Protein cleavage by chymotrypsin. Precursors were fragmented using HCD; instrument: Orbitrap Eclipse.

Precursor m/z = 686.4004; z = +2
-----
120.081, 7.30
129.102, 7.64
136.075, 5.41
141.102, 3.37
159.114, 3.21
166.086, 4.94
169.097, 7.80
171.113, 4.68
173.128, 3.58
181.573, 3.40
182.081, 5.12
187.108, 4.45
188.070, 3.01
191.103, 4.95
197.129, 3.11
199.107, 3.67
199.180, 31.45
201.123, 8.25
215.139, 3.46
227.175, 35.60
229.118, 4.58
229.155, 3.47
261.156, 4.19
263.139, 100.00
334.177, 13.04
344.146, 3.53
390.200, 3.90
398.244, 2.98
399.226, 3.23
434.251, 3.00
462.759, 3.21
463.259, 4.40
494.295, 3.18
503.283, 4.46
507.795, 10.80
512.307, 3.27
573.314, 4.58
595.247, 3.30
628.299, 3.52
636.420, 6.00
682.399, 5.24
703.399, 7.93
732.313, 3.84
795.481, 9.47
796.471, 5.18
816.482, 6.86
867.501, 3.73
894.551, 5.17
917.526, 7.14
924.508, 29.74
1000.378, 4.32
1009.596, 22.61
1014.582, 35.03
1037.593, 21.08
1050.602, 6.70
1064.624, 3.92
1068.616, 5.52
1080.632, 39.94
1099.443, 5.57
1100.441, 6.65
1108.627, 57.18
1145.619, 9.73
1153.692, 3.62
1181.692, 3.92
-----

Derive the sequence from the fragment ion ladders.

The precursor has m/z 686.4004 and charge 2+, which gives a neutral mass of 1370.786 Da.

y ladder, read from the C-terminal end, beginning with water plus a proton (19.018):
y2 261.156: +242.138 = a mass that would fit E + L/I, or K + N
y3 390.200: +129.044 = E
y4 503.283: +113.083 = L/I
y6 703.399: +200.116 = a mass that would fit L/I + S, or T + V
y7 816.482: +113.083 = L/I
y8 917.526: +101.044 = T
y9 1014.582: +97.056 = P
y10 1145.619: +131.037 = M
From: last y ion; to: whole peptide (MH+); difference: 226.17 = tentatively L/I + L/I

These steps get as far as {226.17}MPTL{200.116}LE{242.138}, leaving the gaps open. Mass does not tell L from I, so L stands for either.

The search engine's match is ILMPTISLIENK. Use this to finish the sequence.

Gap 226.17 -> IL (226.168)
Gap 200.116 -> SL (200.116)
Gap 242.138 -> NK (242.138)
Calculated mass 1370.784 Da; observed 1370.786 Da.

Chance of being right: 0.99
Annotation: 261.156 y2 | 390.200 y3 | 503.283 y4 | 703.399 y6 | 816.482 y7 | 917.526 y8 | 1014.582 y9 | 507.795 y9^2+ | 1145.619 y10 | 573.314 y10^2+ | 227.175 b2 | 129.102 y1-H2O | 199.180 a2 | 399.226 int(PTIS) | 512.307 int(PTISL)